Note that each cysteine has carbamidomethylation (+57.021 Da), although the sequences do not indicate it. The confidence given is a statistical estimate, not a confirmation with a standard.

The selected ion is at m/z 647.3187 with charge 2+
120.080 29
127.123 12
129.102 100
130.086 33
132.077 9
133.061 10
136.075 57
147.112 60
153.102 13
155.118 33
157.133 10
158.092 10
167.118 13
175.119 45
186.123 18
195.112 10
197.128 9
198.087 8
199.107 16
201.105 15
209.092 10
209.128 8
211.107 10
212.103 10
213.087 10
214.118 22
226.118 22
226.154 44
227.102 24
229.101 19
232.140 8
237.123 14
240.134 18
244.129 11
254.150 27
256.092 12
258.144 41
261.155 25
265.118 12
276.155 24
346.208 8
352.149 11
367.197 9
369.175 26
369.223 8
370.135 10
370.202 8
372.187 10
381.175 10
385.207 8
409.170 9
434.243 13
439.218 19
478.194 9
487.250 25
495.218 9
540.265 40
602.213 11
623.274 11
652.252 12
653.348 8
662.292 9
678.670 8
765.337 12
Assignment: (+26)-LNDGSQITYEK - 0.85
PTMs: an acetaldehyde adduct on the N-terminus
Theoretical neutral mass: 1292.6248 Da
Mass error: -1.5 ppm
Intensity explained: 45%
Bond coverage: 7 of 10
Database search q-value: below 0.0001
From protein: Apoptosis-inducing factor 1, mitochondrial (AIFM1, O95831)
Protein positions: 245-255
Protein's organism: Homo sapiens
Measured neutral mass: 1292.623 Da
Order not shown by the fragments: L1-N2, G4-Q6
Matched peaks: 147.112 [y1] | 276.155 [y2] | 439.218 [y3] | 540.265 [y4] | 653.348 [y5] | 254.150 [b2] | 369.175 [b3] | 129.102 [y1-18] | 130.086 [y1-17] | 258.144 [y2-18] | 237.123 [b2-17] | 352.149 [b3-17] | 409.170 [b4-17] | 495.218 [b5-18] | 623.274 [b6-18] | 226.154 [a2] | 136.075 [imm Y]

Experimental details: Taxonomy: Homo sapiens. Sample details: strain: OCI-AML5; material: cells. Proteins were proteolysed with trypsin. Acquisition: HCD on Q Exactive HF.